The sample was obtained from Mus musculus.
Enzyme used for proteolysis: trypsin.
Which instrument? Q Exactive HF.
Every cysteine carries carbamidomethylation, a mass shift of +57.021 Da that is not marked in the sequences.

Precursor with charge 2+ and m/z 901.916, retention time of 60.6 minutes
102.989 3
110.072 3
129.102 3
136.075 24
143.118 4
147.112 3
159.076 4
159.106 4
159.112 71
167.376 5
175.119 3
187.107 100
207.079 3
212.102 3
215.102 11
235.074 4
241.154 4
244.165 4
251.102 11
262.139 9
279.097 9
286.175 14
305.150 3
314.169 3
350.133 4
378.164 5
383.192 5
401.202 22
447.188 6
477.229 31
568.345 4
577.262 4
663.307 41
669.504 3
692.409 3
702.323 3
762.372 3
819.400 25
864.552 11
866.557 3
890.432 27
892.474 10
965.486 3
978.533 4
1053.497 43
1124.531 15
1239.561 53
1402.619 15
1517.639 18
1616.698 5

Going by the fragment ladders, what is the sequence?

Given a precursor m/z of 901.916 and a charge of 2+, the neutral mass equals 1801.817 Da.

y series | from C-terminus | start H2O + H+ (19.018):
y1 147.112: +128.094 = K
y2 262.139: +115.027 = D
y4 477.229: +215.090 = a gap that may be N + T, or Q + S (this step gives no order)
y5 663.307: +186.078 = W
y6 762.372: +99.065 = V
y7 819.400: +57.028 = G
y8 890.432: +71.032 = A
y9 1053.497: +163.065 = Y
y10 1124.531: +71.034 = A
y11 1239.561: +115.030 = a gap consistent with D
y12 1402.619: +163.058 = Y
y13 1517.639: +115.020 = D
Beyond the last y ion, up to the whole peptide (MH+): 285.19 = a gap that this step does not resolve

With a proton (1.007) as the starting point, the b ladder from the N-terminus reads:
b2 187.107: +186.100 = a gap that may be S + V (this step gives no order)
b3 286.175: +99.068 = V
b4 401.202: +115.027 = D

These steps get as far as <gap 186.100>VDY<gap 115.030>AYAGVW<gap 215.090>DK, leaving the gaps open.

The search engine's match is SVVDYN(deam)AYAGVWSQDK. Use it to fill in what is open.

SV accounts for the 186.100 gap (calc. 186.100).
N(deam) accounts for the 115.030 gap (calc. 115.027).
SQ accounts for the 215.090 gap (calc. 215.091).
Its calculated mass is 1801.816 Da, and the precursor gives 1801.817.

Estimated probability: 0.99
Annotation:
y1-H2O: 129.102
imm Y: 136.075
y1: 147.112
a2: 159.112
b2: 187.107
int VD: 215.102
int DY-CO: 251.102
y2: 262.139
int DY: 279.097
b3: 286.175
int VVD: 314.169
int YN(deam)A: 350.133
int VDY: 378.164
b4-H2O: 383.192
b4: 401.202
y4: 477.229
y5: 663.307
y6: 762.372
y7: 819.400
y8: 890.432
y9: 1053.497
y10: 1124.531
y11: 1239.561
y12: 1402.619
y13: 1517.639